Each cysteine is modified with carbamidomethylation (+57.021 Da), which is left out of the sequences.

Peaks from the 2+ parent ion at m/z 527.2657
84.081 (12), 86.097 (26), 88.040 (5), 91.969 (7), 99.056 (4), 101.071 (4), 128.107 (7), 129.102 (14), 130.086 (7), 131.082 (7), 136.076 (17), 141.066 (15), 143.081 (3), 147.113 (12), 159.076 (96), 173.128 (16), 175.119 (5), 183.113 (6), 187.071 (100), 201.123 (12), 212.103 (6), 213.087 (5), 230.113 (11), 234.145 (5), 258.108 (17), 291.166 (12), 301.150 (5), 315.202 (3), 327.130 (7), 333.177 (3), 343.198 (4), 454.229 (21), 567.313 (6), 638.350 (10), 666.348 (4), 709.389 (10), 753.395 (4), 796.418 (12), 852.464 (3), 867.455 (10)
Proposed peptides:
- DAASAAIYGSK (almost certain, 99%)
Matched intensity: 79%; Backbone bonds with an ion: 9 of 10; Measured neutral mass: 1052.517 Da; Residues whose order the peaks leave open: D1-A2
Fragment assignments: immonium K-NH3 84.081, immonium L/I 86.097, a1 88.040, y1-H2O 129.102, y1-NH3 130.086, immonium Y 136.076, AA internal 143.081, y1 147.113, a2 159.076, b2 187.071, a3 230.113, y2 234.145, b3 258.108, y3 291.166, AASA internal 301.150, b4-H2O 327.130, SAAI internal 343.198, y4 454.229, y5 567.313, y6 638.350, y7 709.389, y8 796.418, y9 867.455

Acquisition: Digestion of the proteins employed trypsin. Acquisition details: instrument Q Exactive, fragmentation HCD.